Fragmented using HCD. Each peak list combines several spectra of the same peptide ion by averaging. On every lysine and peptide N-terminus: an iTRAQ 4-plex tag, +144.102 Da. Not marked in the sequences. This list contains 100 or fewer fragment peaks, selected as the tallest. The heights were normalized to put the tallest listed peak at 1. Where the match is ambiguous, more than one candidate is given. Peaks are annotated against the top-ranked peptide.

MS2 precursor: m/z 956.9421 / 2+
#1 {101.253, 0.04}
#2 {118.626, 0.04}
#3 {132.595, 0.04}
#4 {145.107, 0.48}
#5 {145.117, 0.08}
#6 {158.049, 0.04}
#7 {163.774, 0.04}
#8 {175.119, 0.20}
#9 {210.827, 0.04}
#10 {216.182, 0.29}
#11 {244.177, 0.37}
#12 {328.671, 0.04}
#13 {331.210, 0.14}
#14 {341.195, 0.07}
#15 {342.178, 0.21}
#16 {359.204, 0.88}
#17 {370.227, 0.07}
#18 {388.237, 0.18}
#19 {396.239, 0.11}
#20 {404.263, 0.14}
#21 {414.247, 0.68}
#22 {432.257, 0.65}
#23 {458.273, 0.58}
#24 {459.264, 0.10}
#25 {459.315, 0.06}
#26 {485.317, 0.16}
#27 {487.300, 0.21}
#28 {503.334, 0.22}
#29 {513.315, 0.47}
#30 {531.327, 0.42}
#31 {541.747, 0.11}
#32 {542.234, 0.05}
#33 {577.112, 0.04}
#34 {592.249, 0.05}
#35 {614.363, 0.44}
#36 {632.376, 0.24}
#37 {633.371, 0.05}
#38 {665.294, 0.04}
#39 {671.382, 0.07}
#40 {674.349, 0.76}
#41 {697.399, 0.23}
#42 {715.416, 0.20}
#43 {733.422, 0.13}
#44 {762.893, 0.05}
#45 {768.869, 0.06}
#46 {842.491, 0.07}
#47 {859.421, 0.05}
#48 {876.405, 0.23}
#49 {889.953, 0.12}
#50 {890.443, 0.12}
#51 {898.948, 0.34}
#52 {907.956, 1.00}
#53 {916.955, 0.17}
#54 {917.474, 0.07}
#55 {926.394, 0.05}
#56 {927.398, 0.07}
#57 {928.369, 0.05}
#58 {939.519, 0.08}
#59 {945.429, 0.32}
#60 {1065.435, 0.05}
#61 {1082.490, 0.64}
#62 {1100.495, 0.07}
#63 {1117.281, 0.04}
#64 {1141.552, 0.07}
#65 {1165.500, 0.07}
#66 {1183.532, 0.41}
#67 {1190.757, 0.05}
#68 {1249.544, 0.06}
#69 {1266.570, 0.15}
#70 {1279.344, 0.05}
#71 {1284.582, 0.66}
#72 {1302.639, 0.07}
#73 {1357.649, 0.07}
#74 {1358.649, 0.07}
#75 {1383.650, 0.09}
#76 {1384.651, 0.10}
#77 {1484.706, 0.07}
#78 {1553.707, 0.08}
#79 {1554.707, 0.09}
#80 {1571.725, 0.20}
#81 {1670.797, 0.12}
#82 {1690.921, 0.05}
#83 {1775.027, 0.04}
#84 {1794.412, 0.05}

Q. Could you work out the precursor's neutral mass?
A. 1911.870 Da, obtained as 2 × (m/z − 1.00728).

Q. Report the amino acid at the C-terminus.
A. Arginine (R).

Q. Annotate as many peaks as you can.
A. 175.119 -> y1, 359.204 -> y3, 458.273 -> y4, 674.349 -> y6, 876.405 -> y8, 244.177 -> b1, 331.210 -> b2, 432.257 -> b3, 531.327 -> b4, 632.376 -> b5, 733.422 -> b6, 341.195 -> y3-H2O, 342.178 -> y3-NH3, 945.429 -> y9-H3PO4, 1082.490 -> y10-H3PO4, 541.747 -> y10-H3PO4 2+, 1183.532 -> y11-H3PO4, 1284.582 -> y12-H3PO4, 1383.650 -> y13-H3PO4, 1484.706 -> y14-H3PO4, 1571.725 -> y15-H3PO4, 414.247 -> b3-H2O, 513.315 -> b4-H2O, 614.363 -> b5-H2O, 715.416 -> b6-H2O, 1141.552 -> b10-H3PO4, 1357.649 -> b12-H3PO4, 216.182 -> a1, 404.263 -> a3, 503.334 -> a4, 907.956 -> precursor-H3PO4 2+, 145.107 -> whole tag, 633.371 -> b5 isotope, 1358.649 -> b12-H3PO4 isotope, 1384.651 -> y13-H3PO4 isotope

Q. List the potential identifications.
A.
#1 VSTVTTHS(ph)SDSEVPSR, 0.98